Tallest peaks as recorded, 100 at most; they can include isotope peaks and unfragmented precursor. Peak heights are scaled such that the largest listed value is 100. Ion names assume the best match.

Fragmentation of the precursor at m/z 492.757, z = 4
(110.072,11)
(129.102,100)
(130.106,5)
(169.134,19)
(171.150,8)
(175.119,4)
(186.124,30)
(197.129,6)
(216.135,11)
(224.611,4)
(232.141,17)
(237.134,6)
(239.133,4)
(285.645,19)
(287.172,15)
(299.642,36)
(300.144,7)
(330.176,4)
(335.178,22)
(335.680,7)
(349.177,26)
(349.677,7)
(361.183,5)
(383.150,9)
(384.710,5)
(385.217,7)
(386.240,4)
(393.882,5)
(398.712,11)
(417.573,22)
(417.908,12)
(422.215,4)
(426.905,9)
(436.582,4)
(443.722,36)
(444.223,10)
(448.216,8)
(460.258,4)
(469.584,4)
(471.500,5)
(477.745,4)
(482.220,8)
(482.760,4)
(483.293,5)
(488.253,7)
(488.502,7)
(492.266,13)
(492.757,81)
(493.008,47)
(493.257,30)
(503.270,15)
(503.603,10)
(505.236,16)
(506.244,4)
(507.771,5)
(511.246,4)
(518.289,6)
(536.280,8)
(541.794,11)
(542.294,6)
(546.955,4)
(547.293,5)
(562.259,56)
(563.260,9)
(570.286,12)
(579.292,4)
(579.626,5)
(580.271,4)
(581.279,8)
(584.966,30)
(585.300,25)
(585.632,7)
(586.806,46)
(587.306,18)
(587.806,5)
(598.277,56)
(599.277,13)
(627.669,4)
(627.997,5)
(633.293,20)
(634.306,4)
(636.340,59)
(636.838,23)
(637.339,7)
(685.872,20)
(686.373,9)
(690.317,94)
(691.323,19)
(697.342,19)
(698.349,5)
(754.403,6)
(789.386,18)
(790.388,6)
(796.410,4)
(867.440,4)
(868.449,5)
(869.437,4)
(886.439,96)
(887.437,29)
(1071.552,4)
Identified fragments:
175.12	y1
232.14	y2
361.18	y3
448.22	y4
224.61	y4++
505.24	y5
562.26	y6
633.29	y7
690.32	y8
789.39	y9
886.44	y10
443.72	y10++
507.77	y11++
1071.55	y12
536.28	y12++
586.81	y13++
636.34	y14++
685.87	y15++
754.40	y16++
503.27	y16+++
546.96	y17+++
584.97	y18+++
627.67	y19+++
216.14	b2
330.18	b3
598.28	b5
299.64	b5++
697.34	b6
349.18	b6++
796.41	b7
398.71	b7++
477.75	b9++
541.79	b10++
393.88	b11+++
426.91	b12+++
579.63	b18+++
580.27	b5-H2O
570.29	a5
488.25	parent-H2O++++
488.50	parent-NH3++++
492.76	parent++++
169.13	int. PV-CO
186.12	int. GK
197.13	int. PV
237.13	int. HV
287.17	int. TGK
383.15	int. NMH
386.24	int. VTGK
482.22	int. NMHV
511.25	int. KNMH
110.07	imm. H
300.14	b5++ iso1
349.68	b6++ iso1
444.22	y10++ iso1
493.01	parent++++ iso1
493.26	parent++++ iso2
503.60	y16+++ iso1
542.29	b10++ iso1
547.29	y17+++ iso1
563.26	y6 iso1
585.30	y18+++ iso1
585.63	y18+++ iso2
587.31	y13++ iso1
587.81	y13++ iso2
599.28	b5 iso1
636.84	y14++ iso1
637.34	y14++ iso2
686.37	y15++ iso1
691.32	y8 iso1
698.35	b6 iso1
790.39	y9 iso1
887.44	y10 iso1
Top hit: SKNMHVVTGKPVGAGGSEGR
Chance of being right: 0.99
Competing matches: none in contention
Molecular formula: C81H138N28O27S
Theoretical neutral mass: 1967.0007 Da
Intensity explained: 81%
Backbone bonds with an ion: 19 of 19
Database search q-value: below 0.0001
Protein match: Glutamate dehydrogenase (Celly_1161, F0RFP1)
Location: 177-196
Organism: Cellulophaga lytica
Measured neutral mass: 1966.999 Da

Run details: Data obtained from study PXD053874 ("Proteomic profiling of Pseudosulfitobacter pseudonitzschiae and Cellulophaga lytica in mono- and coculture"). The study covers Cellulophaga lytica and Pseudosulfitobacter pseudonitzschiae. The sample: material: cells from agar colonies; medium: RMAR agar (1.2% agar). Proteins were cut into peptides with trypsin. Spectra were acquired by HCD fragmentation; the instrument was Orbitrap Exploris 480.